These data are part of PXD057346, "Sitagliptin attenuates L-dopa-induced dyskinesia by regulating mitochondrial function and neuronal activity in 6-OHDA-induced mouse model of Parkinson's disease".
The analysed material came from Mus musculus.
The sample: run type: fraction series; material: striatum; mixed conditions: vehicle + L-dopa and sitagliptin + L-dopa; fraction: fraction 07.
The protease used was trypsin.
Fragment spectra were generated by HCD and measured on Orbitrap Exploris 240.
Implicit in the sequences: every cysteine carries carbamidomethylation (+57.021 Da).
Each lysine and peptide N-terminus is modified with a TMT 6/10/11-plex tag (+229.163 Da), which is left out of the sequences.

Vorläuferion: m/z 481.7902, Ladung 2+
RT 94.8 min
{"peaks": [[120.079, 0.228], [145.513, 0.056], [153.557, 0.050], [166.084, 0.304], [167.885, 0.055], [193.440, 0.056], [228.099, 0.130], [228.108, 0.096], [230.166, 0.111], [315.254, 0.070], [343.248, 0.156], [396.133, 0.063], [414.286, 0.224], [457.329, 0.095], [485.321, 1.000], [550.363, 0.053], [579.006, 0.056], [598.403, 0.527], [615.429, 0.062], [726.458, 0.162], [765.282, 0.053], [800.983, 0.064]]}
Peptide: IAALQAF
Certainty: 99%
Theoretical neutral mass: 961.5800 Da | Precursor mass error: -14.6 ppm | Matched intensity: 78% | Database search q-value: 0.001 | Protein match: Spectrin alpha chain, non-erythrocytic 1 (Sptan1, P16546) | Neutral mass: 961.566 Da
Fragment annotation:
| m/z | ion |
|---|---|
| 120.079 | imm F |
| 166.084 | y1 |
| 230.166 | whole tag |
| 315.254 | a1 |
| 343.248 | b1 |
| 414.286 | b2 |
| 457.329 | a3 |
| 485.321 | b3 |
| 598.403 | b4 |
| 726.458 | b5 |